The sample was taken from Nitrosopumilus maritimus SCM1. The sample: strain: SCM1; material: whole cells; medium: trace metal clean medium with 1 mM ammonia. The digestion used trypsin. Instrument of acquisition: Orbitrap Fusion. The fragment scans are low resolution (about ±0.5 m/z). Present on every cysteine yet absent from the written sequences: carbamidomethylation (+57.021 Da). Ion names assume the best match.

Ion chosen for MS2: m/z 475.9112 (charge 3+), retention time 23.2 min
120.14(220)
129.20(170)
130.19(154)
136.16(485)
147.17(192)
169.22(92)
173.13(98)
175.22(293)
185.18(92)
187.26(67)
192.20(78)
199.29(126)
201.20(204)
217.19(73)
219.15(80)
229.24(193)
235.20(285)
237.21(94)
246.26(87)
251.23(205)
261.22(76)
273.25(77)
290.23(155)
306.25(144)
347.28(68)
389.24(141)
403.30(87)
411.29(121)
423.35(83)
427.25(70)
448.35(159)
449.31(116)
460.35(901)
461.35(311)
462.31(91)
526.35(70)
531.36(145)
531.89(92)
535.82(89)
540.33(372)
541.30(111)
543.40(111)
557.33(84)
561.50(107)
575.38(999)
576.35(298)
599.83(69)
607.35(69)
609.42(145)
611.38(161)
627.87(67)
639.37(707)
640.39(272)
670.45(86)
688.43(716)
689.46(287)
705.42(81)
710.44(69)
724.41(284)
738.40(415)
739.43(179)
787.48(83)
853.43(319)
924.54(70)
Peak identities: 175.22 y1 +R, 290.23 y2 +D, 403.30 y3 +L, 460.35 y4 +G, 575.38 y5 +D, 688.43 y6 +L, 787.48 y7 +V, 251.23 b2 +LH, 411.29 b3 +C, 540.33 b4 +E, 639.37 b5 +V, 738.40 b6 +V, 273.25 y2-NH3, 557.33 y5-H2O, 670.45 y6-H2O, 611.38 a5, 461.35 y4+i, 541.30 b4+i, 576.35 y5+i, 640.39 b5+i, 689.46 y6+i, 739.43 b6+i
Assignment: LHCEVVLDGLDR (secure)
Mods: only the fixed ones
Molecular formula: C60H100N18O20S
Monoisotopic mass: 1424.7082 Da
Error: +2.5 ppm
Bonds covered: 10 of 11
Protein match: NAD kinase (nadK, A9A2A6)
Location: 211-222
Order taken from the database: L1-H2